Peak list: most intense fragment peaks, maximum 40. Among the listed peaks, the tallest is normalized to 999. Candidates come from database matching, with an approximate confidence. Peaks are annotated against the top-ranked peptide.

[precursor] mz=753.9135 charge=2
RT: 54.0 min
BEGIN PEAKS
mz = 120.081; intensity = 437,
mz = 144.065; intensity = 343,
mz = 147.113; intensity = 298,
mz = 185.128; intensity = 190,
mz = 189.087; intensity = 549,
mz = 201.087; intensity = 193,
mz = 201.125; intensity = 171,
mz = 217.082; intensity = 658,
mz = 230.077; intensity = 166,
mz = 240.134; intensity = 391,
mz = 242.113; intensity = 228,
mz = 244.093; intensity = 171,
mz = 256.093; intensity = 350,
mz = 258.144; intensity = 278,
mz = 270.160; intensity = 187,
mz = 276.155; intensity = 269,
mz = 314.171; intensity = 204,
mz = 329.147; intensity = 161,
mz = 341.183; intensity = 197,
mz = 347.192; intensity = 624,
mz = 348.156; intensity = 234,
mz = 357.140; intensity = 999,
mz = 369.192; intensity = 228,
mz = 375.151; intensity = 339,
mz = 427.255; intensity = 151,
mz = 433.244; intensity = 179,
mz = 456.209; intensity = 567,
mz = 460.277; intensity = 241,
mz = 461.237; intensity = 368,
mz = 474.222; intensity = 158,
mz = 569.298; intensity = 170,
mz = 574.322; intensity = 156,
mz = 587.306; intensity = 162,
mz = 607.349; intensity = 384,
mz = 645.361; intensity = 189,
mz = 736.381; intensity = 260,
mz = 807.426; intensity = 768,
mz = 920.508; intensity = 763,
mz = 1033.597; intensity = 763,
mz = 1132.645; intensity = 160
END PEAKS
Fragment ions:
mz,ion
120.081,immonium F
147.113,y1
185.128,internal LA
189.087,a2
201.087,internal AE
201.125,internal TV
217.082,b2
256.093,b3-H2O
258.144,y2-H2O
276.155,y2
314.171,internal LAE
347.192,y3
348.156,internal AEF
357.140,b4-H2O
375.151,b4
427.255,internal LLAE
456.209,b5-H2O
460.277,y4
461.237,internal LAEF
474.222,b5
569.298,b6-H2O
587.306,b6
607.349,y5
736.381,y6
807.426,y7
920.508,y8
1033.597,y9
Ranked matches:
1. DTGTVLLAEFLAEK	strong
Theoretical neutral mass: 1505.7977 Da | Explained intensity: 79% | Bonds covered: 11 of 13 | Order not shown by the fragments: D1-T2, G3-T4

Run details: The sample was taken from Canis lupus familiaris. The study asks how in vitro aging (serial passaging) of canine adipose-derived mesenchymal stem cells changes their gene expression and secretome. Conditioned serum-free medium was collected from cells of six donors at passages 3 and 6 and analysed by LC-MS/MS proteomics. Sample details: strain: adipose-derived mesenchymal stem cells; material: secretome (conditioned culture medium); health: healthy donor; medium: serum-free DMEM low glucose, 48 h; extract: TCA/deoxycholate protein precipitation, trypsin digest. The proteins underwent trypsin digestion. The peptides were measured on Q Exactive Plus.